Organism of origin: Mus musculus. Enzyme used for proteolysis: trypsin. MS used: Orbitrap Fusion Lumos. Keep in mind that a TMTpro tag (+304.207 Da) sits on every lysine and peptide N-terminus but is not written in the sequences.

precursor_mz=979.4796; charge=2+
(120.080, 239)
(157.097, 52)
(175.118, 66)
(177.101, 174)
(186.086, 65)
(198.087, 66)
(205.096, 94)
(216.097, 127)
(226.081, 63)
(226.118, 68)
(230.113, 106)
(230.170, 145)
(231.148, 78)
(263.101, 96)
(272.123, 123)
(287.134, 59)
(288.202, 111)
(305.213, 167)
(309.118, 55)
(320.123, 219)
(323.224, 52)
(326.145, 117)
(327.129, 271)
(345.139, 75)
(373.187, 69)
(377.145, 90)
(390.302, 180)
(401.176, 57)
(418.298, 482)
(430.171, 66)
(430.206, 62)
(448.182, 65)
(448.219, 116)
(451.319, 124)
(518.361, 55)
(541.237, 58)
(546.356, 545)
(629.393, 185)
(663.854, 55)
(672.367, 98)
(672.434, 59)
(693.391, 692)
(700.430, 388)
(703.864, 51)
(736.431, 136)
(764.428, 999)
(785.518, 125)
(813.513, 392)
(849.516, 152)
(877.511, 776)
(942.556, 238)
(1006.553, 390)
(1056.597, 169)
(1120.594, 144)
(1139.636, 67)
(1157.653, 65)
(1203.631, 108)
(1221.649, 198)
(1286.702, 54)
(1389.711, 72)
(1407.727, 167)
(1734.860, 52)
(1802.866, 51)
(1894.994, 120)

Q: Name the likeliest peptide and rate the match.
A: LQM[Oxidation]AIENTQGFDGVD
How sure: 99%
Not ruled out: nothing close

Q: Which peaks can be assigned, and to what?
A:
mz,ion
418.298,b1
546.356,b2
693.391,b3
764.428,b4
877.511,b5
1006.553,b6
1120.594,b7
1221.649,b8
272.123,y3-H2O
629.393,b3-CH4SO
700.430,b4-CH4SO
813.513,b5-CH4SO
942.556,b6-CH4SO
1056.597,b7-CH4SO
1157.653,b8-CH4SO
1203.631,b8-H2O
390.302,a1
518.361,a2
736.431,a4
849.516,a5
157.097,internal-GV
177.101,internal-GF-CO
186.086,internal-QG
198.087,internal-NT-H2O
205.096,internal-GF
216.097,internal-NT
230.113,internal-TQ
263.101,internal-FD
287.134,internal-TQG
320.123,internal-GFD
327.129,internal-ENT-H2O
345.139,internal-ENT
377.145,internal-GFDG
401.176,internal-NTQG
448.182,internal-QGFD
120.080,imm. F
305.213,intact tag

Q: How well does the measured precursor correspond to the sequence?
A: The error is +1.2 ppm relative to the theoretical m/z of 979.4785.

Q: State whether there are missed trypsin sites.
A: Count: 0.

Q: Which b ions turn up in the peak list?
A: b1, b2, b3, b4, b5, b6, b7 and b8.